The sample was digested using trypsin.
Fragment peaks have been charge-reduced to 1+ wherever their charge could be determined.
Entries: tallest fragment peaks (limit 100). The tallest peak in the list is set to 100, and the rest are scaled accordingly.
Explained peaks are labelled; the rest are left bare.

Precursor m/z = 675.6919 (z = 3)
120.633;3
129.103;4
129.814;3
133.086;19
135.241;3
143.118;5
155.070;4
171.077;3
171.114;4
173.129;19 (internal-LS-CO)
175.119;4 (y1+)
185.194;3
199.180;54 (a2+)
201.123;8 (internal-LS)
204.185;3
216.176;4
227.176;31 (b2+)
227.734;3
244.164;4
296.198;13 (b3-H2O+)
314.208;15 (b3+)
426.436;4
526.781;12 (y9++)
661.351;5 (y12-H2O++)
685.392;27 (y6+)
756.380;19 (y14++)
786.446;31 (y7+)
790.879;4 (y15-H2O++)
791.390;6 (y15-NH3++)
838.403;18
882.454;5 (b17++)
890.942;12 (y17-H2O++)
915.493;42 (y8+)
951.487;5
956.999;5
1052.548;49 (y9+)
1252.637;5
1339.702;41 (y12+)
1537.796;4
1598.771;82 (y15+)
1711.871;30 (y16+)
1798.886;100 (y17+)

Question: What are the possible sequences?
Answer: LLSLSGN(+0.98)SSLHETPVQVSR (confidence 95%)

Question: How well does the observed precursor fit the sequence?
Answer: The expected m/z is 675.6919, making the error 0.0 ppm.